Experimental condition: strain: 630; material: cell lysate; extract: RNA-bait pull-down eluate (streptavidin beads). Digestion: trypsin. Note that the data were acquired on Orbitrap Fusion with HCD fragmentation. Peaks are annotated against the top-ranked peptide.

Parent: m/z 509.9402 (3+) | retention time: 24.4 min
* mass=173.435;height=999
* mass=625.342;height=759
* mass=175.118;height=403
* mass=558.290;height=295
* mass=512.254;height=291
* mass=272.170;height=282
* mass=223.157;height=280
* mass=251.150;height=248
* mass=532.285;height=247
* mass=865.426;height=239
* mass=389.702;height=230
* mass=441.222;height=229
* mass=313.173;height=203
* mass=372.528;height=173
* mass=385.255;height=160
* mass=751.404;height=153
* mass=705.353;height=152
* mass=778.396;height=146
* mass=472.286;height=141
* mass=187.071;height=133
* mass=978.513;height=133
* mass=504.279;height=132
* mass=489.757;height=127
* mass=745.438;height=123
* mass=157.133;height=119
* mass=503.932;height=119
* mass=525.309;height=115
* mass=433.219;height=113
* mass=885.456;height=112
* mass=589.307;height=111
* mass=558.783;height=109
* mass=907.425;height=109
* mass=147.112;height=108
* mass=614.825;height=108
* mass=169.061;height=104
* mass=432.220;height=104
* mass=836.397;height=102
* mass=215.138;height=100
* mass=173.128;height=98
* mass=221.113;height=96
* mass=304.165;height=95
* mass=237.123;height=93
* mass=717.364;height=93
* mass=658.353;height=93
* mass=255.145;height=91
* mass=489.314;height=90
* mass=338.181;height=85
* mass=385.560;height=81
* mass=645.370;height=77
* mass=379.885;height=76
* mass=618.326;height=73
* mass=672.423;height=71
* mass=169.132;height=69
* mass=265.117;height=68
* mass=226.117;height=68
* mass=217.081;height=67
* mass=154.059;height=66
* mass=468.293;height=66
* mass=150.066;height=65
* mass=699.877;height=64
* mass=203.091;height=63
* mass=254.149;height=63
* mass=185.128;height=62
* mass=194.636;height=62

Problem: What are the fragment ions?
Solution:
* 157.133 = int(IA-CO)
* 169.061 = b2-H2O
* 175.118 = y1
* 185.128 = int(IA)
* 187.071 = b2
* 221.113 = y3++
* 223.157 = int(LH-CO)
* 251.150 = int(LH)
* 304.165 = y2
* 313.173 = y5++
* 338.181 = int(HIS)
* 389.702 = y6++
* 433.219 = y7++
* 441.222 = y3
* 489.757 = y8++
* 503.932 = p-H2O+++
* 512.254 = y4
* 532.285 = b5-H2O
* 558.290 = y9++
* 614.825 = y10++
* 625.342 = y5
* 645.370 = b6-H2O
* 699.877 = y12++
* 778.396 = y6
* 865.426 = y7
* 885.456 = b8-H2O
* 978.513 = y8

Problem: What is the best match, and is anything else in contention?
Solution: {"EGLLHISH[Oxidation]IAHER": 0.90}

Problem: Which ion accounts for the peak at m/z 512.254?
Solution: The annotation at m/z 512.254 is y4, which stands for the last 4 residues (AHER), charge 1+.

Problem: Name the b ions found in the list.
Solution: b2.

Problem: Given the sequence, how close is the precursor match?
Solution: The m/z should be 509.9391 in theory, so the error is +2.2 ppm.

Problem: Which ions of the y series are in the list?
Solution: y1, y2, y3, y4, y5, y6, y7, y8, y9, y10 and y12.